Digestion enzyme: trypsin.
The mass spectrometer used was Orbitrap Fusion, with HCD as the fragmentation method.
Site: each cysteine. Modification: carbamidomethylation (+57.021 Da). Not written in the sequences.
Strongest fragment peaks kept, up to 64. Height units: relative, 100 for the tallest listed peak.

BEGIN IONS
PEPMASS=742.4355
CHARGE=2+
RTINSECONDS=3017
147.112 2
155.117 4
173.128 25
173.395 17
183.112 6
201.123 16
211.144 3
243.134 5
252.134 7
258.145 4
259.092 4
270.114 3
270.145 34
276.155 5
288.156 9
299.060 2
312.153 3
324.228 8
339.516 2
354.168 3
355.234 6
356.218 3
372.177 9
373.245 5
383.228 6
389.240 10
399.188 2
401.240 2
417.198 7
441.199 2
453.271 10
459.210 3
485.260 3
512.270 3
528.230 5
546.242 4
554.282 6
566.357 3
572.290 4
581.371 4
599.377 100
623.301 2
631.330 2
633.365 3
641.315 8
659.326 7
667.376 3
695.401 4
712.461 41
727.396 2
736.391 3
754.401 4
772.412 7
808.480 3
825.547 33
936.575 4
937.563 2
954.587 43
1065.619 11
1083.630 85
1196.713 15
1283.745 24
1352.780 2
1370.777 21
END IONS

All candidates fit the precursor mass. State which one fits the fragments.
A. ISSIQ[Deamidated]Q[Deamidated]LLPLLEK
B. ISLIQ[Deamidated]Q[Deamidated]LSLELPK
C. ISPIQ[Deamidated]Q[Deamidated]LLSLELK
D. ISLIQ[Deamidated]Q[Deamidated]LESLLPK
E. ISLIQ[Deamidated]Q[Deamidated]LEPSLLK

The answer is A.

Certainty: 99%
Ion assignments: 147.112 y1+ | 173.128 a2+ | 183.112 b2-H2O+ | 201.123 b2+ | 211.144 LP internal | 243.134 IQ[Deamidated] internal | 258.145 y2-H2O+ | 259.092 Q[Deamidated]Q[Deamidated] internal | 270.145 b3-H2O+ | 276.155 y2+ | 288.156 b3+ | 324.228 LLP internal | 356.218 Q[Deamidated]LL internal | 372.177 IQ[Deamidated]Q[Deamidated] internal | 373.245 a4+ | 383.228 b4-H2O+ | 389.240 y3+ | 401.240 b4+ | 417.198 SSIQ[Deamidated] internal | 453.271 Q[Deamidated]LLP internal | 459.210 SIQ[Deamidated]Q[Deamidated] internal | 485.260 IQ[Deamidated]Q[Deamidated]L internal | 512.270 b5-H2O+ | 581.371 y5-H2O+ | 599.377 y5+ | 631.330 a6+ | 641.315 b6-H2O+ | 659.326 b6+ | 712.461 y6+ | 754.401 b7-H2O+ | 772.412 b7+ | 825.547 y7+ | 936.575 y8-H2O+ | 937.563 y8-NH3+ | 954.587 y8+ | 1065.619 y9-H2O+ | 1083.630 y9+ | 1196.713 y10+ | 1283.745 y11+ | 1352.780 y12-H2O+ | 1370.777 y12+